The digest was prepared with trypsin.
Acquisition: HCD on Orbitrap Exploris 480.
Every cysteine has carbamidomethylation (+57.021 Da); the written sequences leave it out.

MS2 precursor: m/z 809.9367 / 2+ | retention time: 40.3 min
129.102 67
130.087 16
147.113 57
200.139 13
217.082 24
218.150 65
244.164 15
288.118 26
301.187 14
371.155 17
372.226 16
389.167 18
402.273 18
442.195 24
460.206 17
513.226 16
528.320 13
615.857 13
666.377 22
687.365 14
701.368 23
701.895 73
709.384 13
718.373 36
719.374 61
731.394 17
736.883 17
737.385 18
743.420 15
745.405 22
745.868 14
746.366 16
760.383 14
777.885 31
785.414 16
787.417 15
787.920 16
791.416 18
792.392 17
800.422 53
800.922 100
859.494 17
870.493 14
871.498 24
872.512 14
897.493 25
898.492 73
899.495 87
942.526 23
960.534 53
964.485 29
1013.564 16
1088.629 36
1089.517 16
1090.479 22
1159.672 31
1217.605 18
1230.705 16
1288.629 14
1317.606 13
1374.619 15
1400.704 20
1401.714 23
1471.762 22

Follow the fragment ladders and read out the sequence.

Charge 2+ and m/z 809.9367 put the neutral mass of the precursor at 1617.859 Da.

For the y series, read from the C-terminus and start from water plus a proton (19.018):
y1 147.113: +128.095 = K
y2 218.150: +71.037 = A
y4 402.273: +184.123 = possibly A + L/I
y 731.394: +329.121 = a gap that this step does not resolve
y 859.494: +128.100 = K
y 960.534: +101.040 = T
y 1088.629: +128.095 = K
y 1159.672: +71.043 = A
y 1230.705: +71.033 = A
From the final y ion to the full peptide (MH+): 388.16 = a gap that this step does not resolve

b ions: N-terminus first, starting mass one proton (1.007):
b2 217.082: +216.075 = possibly D + T, or E + S
b3 288.118: +71.036 = A
b4 389.167: +101.049 = T
b5 460.206: +71.039 = A
b 760.383: +300.177 = a gap that this step does not resolve
b 1217.605: +457.222 = a gap that this step does not resolve
b 1288.629: +71.024 = A
b 1401.714: +113.085 = L/I
Last b ion to MH+ minus water: 199.14 = possibly A + K

These singly charged ions give only part of the sequence: [216.075]ATAAKTK[329.121]ALAK. Leu and Ile weigh the same, so both are written L.

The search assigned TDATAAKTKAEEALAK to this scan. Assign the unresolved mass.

TD accounts for the 216.075 gap (calc. 216.075).
AEE accounts for the 329.121 gap (calc. 329.122).
Its calculated mass is 1617.857 Da, and the precursor gives 1617.859.

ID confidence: high, 99%
Fragment matches: 147.113: y1 | 218.150: y2 | 402.273: y4 | 731.394: y7 | 859.494: y8 | 960.534: y9 | 1088.629: y10 | 1159.672: y11 | 1230.705: y12 | 615.857: y12²⁺ | 666.377: y13²⁺ | 701.895: y14²⁺ | 217.082: b2 | 288.118: b3 | 389.167: b4 | 460.206: b5 | 760.383: b8 | 1217.605: b12 | 1288.629: b13 | 1401.714: b14 | 701.368: b14²⁺ | 736.883: b15²⁺ | 129.102: y1-H2O | 130.087: y1-NH3 | 200.139: y2-H2O | 942.526: y9-H2O | 371.155: b4-H2O | 442.195: b5-H2O | 513.226: b6-H2O | 800.922: precursor-H2O²⁺ | 301.187: int. AKT | 372.226: int. TAAK | 737.385: b15²⁺ iso1